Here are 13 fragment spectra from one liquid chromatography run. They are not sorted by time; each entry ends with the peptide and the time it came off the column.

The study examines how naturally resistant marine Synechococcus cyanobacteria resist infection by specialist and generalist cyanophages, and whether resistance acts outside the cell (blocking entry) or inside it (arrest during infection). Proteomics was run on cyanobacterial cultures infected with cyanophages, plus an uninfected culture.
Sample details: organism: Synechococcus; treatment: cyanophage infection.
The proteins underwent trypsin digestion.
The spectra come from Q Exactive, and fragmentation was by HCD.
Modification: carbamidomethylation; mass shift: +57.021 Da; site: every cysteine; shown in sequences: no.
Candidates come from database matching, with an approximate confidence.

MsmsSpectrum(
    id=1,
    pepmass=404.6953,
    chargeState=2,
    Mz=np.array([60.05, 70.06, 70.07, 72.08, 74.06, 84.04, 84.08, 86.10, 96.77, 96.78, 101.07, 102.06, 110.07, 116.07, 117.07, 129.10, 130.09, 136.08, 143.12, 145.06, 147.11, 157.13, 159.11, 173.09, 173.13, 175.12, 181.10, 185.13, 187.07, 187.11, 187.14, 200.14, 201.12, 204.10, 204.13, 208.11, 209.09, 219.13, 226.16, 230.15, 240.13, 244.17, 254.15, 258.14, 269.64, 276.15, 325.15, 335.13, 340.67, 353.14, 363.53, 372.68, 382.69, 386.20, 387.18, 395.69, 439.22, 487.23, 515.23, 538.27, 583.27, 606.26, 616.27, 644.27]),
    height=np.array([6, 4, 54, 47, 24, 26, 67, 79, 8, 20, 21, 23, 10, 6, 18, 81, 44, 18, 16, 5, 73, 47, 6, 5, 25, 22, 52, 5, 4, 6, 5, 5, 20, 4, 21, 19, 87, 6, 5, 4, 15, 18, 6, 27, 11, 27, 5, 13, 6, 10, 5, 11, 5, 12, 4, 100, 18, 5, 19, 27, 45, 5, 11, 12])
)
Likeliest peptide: QPGSYEK
Certainty: probable, 95%
Fragment annotation: prec-H2O 2+ (395.69) | b2-NH3 (209.09) | y1-H2O (129.10) | y1 (147.11) | imm(K-NH3) (84.08) | imm(P) (70.07) | y5 (583.27) | y1-NH3 (130.09) | y2-H2O (258.14) | y2 (276.15) | imm(E-H2O) (84.04) | imm(E) (102.06) | a1 (101.07) | b2-H2O (208.11) | b5-H2O (515.23) | imm(Y) (136.08) | internal GS-CO (117.07) | y3 (439.22) | b6-H2O (644.27) | b4-NH3 (353.14) | imm(S) (60.05) | y6 2+ (340.67) | internal GS (145.06)
Eluted at 42.8 min

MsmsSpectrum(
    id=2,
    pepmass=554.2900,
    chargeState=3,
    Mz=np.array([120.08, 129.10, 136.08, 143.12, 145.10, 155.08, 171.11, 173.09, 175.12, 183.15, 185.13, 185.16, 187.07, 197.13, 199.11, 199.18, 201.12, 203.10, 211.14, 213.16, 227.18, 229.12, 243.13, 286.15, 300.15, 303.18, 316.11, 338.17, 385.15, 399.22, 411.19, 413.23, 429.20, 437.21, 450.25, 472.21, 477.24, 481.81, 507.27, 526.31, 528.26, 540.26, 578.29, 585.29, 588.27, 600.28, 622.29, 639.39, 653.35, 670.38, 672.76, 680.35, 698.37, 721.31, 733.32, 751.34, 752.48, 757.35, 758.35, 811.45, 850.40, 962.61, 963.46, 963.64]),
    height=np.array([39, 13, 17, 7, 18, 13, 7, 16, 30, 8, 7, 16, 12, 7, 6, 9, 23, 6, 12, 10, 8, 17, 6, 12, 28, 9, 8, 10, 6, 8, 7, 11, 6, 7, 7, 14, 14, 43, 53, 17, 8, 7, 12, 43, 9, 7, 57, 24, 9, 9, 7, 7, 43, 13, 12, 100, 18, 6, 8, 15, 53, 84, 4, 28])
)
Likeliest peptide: IGDVEALLVEDGFQR
Certainty: secure, 99%
Fragment annotation: y6 (751.34) | y5 (622.29) | y4 (507.27) | y7 (850.40) | b7 (698.37) | b6 (585.29) | imm(F) (120.08) | y1 (175.12) | internal VEA (300.15) | internal VE-CO (201.12) | internal VE (229.12) | internal LV-CO (185.16) | b8 (811.45) | y6-H2O (733.32) | y2-NH3 (286.15) | internal LV (213.16) | y2 (303.18) | internal LL-CO (199.18) | a7 (670.38) | internal LL (227.18) | internal AL (185.13) | a2 (143.12) | b7-H2O (680.35) | y3 (450.25) | b2 (171.11)
Eluted at 199.4 min

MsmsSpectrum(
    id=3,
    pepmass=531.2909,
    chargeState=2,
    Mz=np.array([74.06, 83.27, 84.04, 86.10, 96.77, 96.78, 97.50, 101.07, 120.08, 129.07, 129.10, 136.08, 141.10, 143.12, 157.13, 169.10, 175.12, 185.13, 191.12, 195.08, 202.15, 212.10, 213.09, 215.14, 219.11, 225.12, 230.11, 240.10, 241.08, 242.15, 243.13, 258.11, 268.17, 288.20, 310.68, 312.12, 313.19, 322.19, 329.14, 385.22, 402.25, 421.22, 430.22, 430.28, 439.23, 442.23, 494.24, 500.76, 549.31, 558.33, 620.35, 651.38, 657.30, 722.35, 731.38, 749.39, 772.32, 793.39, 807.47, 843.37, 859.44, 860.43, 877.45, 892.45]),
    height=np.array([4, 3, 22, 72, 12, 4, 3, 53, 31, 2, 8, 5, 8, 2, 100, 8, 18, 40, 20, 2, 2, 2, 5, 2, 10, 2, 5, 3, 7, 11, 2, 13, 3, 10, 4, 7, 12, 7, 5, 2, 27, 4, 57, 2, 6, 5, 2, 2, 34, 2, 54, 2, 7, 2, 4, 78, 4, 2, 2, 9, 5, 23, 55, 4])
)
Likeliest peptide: ALQEAFNLR
Certainty: secure, 99%
Fragment annotation: a2 (157.13) | y6 (749.39) | imm(L/I) (86.10) | y7-H2O 2+ (430.22) | y7 (877.45) | y5 (620.35) | imm(Q) (101.07) | b2 (185.13) | y4 (549.31) | imm(F) (120.08) | y3 (402.25) | y7-NH3 (860.43) | imm(E-H2O) (84.04) | internal AF-CO (191.12) | y1 (175.12) | internal QE (258.11) | b3 (313.19) | internal LQ (242.15) | internal AF (219.11) | y2 (288.20) | y7 2+ (439.23) | internal QEA (329.14) | y7-H2O (859.44) | internal QE-CO (230.11) | b4 (442.23) | y6-H2O (731.38) | y5 2+ (310.68) | internal QE-H2O (240.10) | y3-NH3 (385.22)
Eluted at 130.8 min

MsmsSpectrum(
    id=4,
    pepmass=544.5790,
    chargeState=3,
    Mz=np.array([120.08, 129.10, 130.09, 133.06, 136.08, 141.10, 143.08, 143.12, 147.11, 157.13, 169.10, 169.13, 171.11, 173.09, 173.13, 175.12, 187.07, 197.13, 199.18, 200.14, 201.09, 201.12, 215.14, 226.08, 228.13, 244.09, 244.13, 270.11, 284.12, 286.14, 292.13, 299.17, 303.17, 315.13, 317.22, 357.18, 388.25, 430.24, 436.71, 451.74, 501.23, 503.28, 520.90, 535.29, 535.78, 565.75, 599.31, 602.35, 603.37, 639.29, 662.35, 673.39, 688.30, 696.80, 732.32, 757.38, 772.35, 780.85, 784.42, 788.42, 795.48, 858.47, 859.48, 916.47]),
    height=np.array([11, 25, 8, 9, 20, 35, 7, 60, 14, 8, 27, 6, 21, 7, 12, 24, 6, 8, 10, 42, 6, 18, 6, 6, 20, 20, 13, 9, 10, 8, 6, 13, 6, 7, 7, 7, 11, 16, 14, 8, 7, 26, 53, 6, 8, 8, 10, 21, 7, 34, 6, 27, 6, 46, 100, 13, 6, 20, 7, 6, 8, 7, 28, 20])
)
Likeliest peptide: APADFEEMRGHSER
Certainty: secure, 99%
Fragment annotation: y12 2+ (732.32) | y13 3+ (520.90) | y11 2+ (696.80) | a2 (141.10) | y10 2+ (639.29) | b2 (169.10) | y1 (175.12) | y13 2+ (780.85) | y7 2+ (436.71) | imm(F) (120.08) | internal PAD (284.12) | y9 2+ (565.75) | y8 2+ (501.23)
Eluted at 78.9 min

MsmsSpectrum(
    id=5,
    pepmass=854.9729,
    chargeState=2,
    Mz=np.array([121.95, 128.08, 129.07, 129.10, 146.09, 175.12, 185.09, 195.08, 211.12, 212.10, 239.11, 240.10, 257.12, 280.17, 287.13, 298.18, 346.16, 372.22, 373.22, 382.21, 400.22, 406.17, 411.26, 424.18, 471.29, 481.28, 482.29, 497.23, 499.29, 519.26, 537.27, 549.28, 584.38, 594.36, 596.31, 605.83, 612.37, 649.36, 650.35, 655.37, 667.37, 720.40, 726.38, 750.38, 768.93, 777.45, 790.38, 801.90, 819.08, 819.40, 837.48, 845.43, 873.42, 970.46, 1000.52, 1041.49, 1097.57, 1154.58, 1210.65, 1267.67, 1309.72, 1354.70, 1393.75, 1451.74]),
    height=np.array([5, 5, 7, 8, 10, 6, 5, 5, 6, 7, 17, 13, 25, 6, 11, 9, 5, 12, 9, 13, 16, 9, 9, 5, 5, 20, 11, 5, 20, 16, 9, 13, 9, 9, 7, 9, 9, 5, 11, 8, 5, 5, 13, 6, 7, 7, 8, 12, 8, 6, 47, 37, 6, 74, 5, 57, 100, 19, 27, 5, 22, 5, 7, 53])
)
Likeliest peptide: TAGGIVLPGNAQEKPTR
Certainty: secure, 99%
Fragment annotation: y10 (1097.57) | y11 (1210.65) | y12 (1309.72) | b6 (499.29) | b6-H2O (481.28) | b5 (400.22) | y10 2+ (549.28) | b5-H2O (382.21) | a5 (372.22) | b4 (287.13) | b7-H2O (594.36) | b7 (612.37) | y11 2+ (605.83) | y3 (373.22) | a7 (584.38) | y12 2+ (655.37) | b3-H2O (212.10) | y15 2+ (768.93) | y1 (175.12) | a6 (471.29) | y9 (1000.52)
Eluted at 100.1 min

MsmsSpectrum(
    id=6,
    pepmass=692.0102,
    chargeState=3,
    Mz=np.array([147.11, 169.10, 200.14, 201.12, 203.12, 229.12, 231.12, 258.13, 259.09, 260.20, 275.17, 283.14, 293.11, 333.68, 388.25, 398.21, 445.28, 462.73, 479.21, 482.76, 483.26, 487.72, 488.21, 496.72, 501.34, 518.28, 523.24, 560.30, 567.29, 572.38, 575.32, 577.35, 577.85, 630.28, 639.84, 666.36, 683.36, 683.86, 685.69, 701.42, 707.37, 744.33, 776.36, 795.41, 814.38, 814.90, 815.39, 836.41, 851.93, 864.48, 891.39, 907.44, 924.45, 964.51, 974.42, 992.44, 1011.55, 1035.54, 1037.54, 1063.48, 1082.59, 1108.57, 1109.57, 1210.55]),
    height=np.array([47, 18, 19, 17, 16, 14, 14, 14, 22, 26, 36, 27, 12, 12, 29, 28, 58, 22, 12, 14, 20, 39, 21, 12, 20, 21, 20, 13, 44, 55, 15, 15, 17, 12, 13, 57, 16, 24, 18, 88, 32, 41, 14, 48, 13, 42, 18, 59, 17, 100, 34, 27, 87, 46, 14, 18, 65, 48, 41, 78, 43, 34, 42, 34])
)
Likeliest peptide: DGSDRVNFTAFYEALLGAK
Certainty: secure, 99%
Fragment annotation: y8 (864.48) | y7 (701.42) | b10 (1063.48) | y9 (1011.55) | y6 (572.38) | y1 (147.11) | y10 (1082.59) | b7 (744.33) | b9-H2O 2+ (487.72) | y3 (275.17) | b8 (891.39) | b11 (1210.55) | y4 (388.25) | b9-NH3 2+ (488.21) | y5 (501.34) | b10-H2O 2+ (523.24) | y2-H2O (200.14) | b9 (992.44) | y2-NH3 (201.12) | b9-H2O (974.42) | internal YE (293.11) | b9 2+ (496.72) | b6 (630.28)
Eluted at 224.9 min

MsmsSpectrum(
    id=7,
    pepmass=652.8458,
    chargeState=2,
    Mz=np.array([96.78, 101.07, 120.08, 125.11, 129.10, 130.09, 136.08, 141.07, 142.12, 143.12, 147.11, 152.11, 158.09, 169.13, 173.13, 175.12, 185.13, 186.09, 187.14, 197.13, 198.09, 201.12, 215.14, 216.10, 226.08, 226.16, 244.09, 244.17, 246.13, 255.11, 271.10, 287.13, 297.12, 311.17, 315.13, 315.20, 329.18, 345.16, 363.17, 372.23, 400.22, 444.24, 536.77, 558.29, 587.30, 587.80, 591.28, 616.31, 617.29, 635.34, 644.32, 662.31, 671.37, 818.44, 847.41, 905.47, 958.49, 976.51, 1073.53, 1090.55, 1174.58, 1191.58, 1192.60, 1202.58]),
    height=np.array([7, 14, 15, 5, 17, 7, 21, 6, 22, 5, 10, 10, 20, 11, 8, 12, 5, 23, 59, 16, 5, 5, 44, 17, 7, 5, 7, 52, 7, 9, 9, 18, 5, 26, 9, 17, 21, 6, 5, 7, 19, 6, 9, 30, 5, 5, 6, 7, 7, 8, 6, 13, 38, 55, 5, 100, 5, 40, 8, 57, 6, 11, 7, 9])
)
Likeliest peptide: LTNASFINEAPK
Certainty: secure, 99%
Fragment annotation: y8 (905.47) | a2 (187.14) | y10 (1090.55) | y7 (818.44) | y2 (244.17) | b2 (215.14) | y9 (976.51) | y6 (671.37) | y5 (558.29) | b3-H2O (311.17) | internal NA (186.09) | b3 (329.18) | internal NA-CO (158.09) | b4 (400.22) | internal TNA (287.13) | internal TN (216.10) | y3 (315.20) | y1-H2O (129.10) | b2-H2O (197.13) | imm(F) (120.08) | y1 (147.11) | y10-H2O 2+ (536.77) | internal NEA (315.13) | y10-NH3 (1073.53) | a4 (372.23) | internal NE (244.09) | b6-H2O (616.31) | internal NE-H2O (226.08) | y1-NH3 (130.09) | b6-NH3 (617.29) | y4 (444.24) | internal TN-H2O (198.09) | y11-H2O 2+ 13C (587.80) | y11-H2O 2+ (587.30) | y2-H2O (226.16) | internal NEA-H2O (297.12)
Eluted at 117.7 min

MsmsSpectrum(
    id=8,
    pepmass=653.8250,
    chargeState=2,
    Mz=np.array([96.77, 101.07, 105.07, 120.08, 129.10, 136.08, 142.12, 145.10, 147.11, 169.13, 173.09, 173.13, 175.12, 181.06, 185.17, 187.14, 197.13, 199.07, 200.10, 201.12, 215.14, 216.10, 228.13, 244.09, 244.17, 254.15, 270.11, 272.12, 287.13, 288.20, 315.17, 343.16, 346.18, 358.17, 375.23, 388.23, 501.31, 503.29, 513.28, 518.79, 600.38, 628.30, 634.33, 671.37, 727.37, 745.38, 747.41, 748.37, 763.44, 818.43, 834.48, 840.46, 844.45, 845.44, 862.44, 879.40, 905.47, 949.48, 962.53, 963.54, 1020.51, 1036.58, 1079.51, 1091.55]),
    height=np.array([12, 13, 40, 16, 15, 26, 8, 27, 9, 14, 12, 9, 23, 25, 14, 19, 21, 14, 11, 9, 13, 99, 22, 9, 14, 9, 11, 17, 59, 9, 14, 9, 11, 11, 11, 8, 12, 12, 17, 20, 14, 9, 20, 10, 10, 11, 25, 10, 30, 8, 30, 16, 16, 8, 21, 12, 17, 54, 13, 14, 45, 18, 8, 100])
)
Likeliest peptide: SQAASDLMQSIR
Certainty: secure, 99%
Fragment annotation: y10 (1091.55) | b2 (216.10) | b3 (287.13) | y8 (949.48) | y9 (1020.51) | y6 (747.41) | y1 (175.12) | y7 (862.44) | y5 (634.33) | b2-NH3 (199.07) | imm(Q) (101.07) | y4 (503.29) | y3 (375.23) | b4 (358.17) | b3-NH3 (270.11) | internal QA (200.10) | internal SI (201.12) | y2 (288.20) | internal SI-CO (173.13)
Eluted at 132.2 min

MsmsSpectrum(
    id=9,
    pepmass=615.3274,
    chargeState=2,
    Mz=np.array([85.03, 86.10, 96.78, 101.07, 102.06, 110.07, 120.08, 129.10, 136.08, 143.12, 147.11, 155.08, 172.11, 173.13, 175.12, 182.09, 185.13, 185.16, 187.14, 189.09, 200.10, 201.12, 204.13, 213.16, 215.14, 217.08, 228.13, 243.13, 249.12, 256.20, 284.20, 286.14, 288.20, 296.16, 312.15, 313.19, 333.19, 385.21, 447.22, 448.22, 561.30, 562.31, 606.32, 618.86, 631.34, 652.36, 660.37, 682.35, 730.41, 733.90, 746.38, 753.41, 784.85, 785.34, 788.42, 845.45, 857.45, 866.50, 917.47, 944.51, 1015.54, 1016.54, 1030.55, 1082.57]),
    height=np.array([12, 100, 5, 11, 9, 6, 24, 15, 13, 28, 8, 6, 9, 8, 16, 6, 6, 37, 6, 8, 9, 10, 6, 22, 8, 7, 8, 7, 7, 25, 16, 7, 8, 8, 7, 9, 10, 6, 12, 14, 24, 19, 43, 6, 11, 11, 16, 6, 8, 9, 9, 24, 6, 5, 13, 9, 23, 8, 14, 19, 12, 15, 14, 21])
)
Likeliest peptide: QALEQVLDASR
Certainty: secure, 99%
Fragment annotation: imm(L/I) (86.10) | prec-H2O 2+ (606.32) | y5 (561.30) | y6 (660.37) | y1 (175.12) | y8 (917.47) | y9 (1030.55) | y4 (448.22) | y7 (788.42) | a1 (101.07) | y3 (333.19) | a2 (172.11) | b2 (200.10) | b3 (313.19) | imm(E) (102.06) | b3-NH3 (296.16) | b2-H2O (182.09)
Eluted at 133.0 min

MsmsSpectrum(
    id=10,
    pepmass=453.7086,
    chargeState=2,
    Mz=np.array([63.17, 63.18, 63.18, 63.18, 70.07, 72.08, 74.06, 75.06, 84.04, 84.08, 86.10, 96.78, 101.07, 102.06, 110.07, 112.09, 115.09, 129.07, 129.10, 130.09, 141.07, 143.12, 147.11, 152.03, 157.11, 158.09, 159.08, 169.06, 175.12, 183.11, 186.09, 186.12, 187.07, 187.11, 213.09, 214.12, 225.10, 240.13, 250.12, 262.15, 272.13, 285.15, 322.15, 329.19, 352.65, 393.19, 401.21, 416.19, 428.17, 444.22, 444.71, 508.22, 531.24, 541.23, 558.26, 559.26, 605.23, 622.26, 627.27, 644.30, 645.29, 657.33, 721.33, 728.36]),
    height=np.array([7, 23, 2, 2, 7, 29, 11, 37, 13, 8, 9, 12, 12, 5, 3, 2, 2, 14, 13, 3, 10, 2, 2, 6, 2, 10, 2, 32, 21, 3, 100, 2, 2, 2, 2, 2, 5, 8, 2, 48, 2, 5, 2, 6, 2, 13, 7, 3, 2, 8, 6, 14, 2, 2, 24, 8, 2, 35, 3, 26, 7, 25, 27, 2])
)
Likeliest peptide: GQVNDAM(ox)R
Certainty: secure, 99%
Fragment annotation: b2 (186.09) | y5 (622.26) | b2-NH3 (169.06) | imm(V) (72.08) | y6 (721.33) | y6-CH4SO (657.33) | y5-CH4SO (558.26) | y1 (175.12) | y4 (508.22) | y3 (393.19) | imm(Q-NH3) (84.04) | imm(Q) (101.07) | a2 (158.09) | y4-CH4SO (444.22) | y3-CH4SO (329.19) | b3 (285.15) | y7-H2O 2+ (416.19) | imm(R-NH3) (112.09) | internal VN-CO (186.12) | y2 (322.15) | y1-H2O (157.11) | internal DA-CO (159.08) | y5-NH3 (605.23) | internal DA (187.07) | internal VN (214.12) | y6-NH3 2+ (352.65)
Eluted at 41.9 min

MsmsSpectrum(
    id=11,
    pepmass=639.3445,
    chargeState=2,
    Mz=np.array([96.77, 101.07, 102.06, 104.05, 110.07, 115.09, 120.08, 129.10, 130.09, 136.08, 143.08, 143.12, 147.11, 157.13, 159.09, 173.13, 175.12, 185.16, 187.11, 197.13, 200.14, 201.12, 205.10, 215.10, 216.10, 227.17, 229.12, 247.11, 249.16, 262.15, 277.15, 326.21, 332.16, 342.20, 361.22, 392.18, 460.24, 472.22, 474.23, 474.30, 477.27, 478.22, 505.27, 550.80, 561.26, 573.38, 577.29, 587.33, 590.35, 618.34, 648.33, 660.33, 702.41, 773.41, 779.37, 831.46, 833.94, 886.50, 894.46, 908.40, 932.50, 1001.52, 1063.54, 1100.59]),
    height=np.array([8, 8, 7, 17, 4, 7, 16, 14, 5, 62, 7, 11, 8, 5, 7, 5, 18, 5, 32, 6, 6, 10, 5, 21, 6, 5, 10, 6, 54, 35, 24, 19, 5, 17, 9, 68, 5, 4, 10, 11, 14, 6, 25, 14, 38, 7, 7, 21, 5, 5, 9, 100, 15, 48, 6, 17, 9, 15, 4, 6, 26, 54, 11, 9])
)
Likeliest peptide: YLDLIVSPDSR
Certainty: probable, 90%
Fragment annotation: y6 (660.33) | b3 (392.18) | imm(Y) (136.08) | a2 (249.16) | y9 (1001.52) | y7 (773.41) | y5 (561.26) | y2 (262.15) | internal VS (187.11) | b4 (505.27) | b2 (277.15) | y1 (175.12) | internal LDL (342.20) | y8 (886.50) | a4 (477.27) | internal LD (229.12) | y4 (474.23) | internal LD-CO (201.12) | b5 (618.34) | internal LI (227.17) | a5 (590.35)
Likely interfering peptide: DVMTEEVLSVR, charge 2, m/z 639.32; its peaks: b2 (215.10) | y3 (361.22) | y4 (474.30) | y6 (702.41) | y7 (831.46) | y8 (932.50) | y9 (1063.54)
Eluted at 156.5 min

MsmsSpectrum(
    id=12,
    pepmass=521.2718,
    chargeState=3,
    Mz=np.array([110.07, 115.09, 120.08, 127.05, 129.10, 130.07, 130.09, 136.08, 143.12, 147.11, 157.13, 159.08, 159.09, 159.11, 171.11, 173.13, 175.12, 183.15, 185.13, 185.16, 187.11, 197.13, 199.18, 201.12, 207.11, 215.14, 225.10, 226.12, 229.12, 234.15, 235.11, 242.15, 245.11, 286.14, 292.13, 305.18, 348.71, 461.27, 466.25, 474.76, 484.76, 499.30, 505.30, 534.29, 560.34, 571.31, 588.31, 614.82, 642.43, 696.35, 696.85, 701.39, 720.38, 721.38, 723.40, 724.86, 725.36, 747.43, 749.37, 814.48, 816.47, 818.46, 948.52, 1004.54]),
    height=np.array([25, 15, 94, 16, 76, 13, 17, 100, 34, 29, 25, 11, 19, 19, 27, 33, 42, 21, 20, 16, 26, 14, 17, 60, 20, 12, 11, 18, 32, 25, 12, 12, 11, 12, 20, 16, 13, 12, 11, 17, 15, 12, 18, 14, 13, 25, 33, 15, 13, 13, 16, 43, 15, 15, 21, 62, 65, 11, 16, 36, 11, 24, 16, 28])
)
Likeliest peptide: LGYSHWAELSLASK
Certainty: secure, 99%
Fragment annotation: imm(Y) (136.08) | y1-H2O (129.10) | y13 2+ 13C (725.36) | y13 2+ (724.86) | y4-NH3 2+ (201.12) | a2 (143.12) | y1 (147.11) | y9 (1004.54) | b2 (171.11) | imm(H) (110.07) | y2 (234.15) | y10 2+ (571.31) | y8 (818.46) | imm(W) (159.09) | y5 (505.30) | y1-NH3 (130.09) | y3 (305.18) | y12 2+ 13C (696.85) | y11 2+ (614.82) | y12 2+ (696.35) | y7 (747.43)
Likely interfering peptide: LAVGFGAPQYVVSQK, charge 3, m/z 521.96; its peaks: b2 (185.13) | y4 (461.27) | y5 (560.34) | y6 (723.40) | y8 (948.52)
Eluted at 153.8 min

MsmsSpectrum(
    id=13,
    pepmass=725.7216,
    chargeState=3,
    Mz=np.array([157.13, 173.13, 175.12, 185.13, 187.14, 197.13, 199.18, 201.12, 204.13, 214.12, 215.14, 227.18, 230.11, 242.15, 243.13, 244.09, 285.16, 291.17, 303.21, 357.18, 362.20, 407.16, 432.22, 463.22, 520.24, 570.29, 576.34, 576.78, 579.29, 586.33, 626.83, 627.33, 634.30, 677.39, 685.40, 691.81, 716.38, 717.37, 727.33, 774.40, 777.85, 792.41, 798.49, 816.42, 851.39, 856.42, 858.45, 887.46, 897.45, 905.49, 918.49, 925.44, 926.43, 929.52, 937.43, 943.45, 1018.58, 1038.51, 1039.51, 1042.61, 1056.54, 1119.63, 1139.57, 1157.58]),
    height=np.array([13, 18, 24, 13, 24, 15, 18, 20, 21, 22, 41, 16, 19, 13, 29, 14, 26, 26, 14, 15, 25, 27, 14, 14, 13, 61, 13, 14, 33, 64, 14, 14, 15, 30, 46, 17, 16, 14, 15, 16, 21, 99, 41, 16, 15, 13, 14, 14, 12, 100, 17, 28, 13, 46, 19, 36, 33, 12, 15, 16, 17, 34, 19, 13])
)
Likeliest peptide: LENAKDNASITLLDTTIASGK
Certainty: secure, 99%
Fragment annotation: y9 (905.49) | y8 (792.41) | b11-H2O 2+ (570.29) | a2 (215.14) | b9 (943.45) | y11 (1119.63) | b11 2+ (579.29) | y10 (1018.58) | y7 (677.39) | b2 (243.13) | b9-H2O (925.44) | y3 (291.17) | y4 (362.20) | y2 (204.13) | internal SI (201.12) | b11-H2O (1139.57) | internal SI-CO (173.13) | internal LL-CO (199.18) | b10 (1056.54) | internal LL (227.18) | y8-H2O (774.40) | b3 (357.18) | b10-NH3 (1039.51) | b12-H2O 2+ 13C (627.33) | b9-H2O 2+ (463.22) | internal EN (244.09) | b12-H2O 2+ (626.83) | b8 (856.42) | internal IA (185.13) | b11 (1157.58) | internal IA-CO (157.13)
Eluted at 160.0 min